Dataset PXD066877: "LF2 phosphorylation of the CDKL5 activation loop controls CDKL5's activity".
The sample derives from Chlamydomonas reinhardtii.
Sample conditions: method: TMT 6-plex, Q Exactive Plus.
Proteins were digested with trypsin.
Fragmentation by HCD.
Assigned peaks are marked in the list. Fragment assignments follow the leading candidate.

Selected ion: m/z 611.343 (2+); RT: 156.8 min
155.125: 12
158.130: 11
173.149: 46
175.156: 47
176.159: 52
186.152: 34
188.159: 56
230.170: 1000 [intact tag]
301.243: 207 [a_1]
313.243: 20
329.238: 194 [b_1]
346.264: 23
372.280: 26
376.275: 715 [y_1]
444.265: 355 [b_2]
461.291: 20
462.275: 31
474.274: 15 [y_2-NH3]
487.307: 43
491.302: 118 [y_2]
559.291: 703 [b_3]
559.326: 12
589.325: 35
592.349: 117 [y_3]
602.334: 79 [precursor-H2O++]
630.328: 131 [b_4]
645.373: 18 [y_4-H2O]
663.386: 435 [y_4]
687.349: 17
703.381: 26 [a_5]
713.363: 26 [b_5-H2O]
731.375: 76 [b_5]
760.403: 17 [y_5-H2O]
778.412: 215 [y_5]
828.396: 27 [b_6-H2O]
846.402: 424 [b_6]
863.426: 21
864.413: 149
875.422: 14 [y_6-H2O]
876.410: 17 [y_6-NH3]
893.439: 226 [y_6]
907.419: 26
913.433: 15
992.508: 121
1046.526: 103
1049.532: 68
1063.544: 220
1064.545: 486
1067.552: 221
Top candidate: (+229.16)-VDDATDK(+229.16)
Posterior probability: 0.99
Modifications: a TMT 6/10/11-plex tag on the N-terminus and a TMT 6/10/11-plex tag on K7
Chemical formula: C46[13C]8H90N10[15N]2O19
Matched intensity: 73%
Observed mass: 1220.671 Da
Order taken from the database: none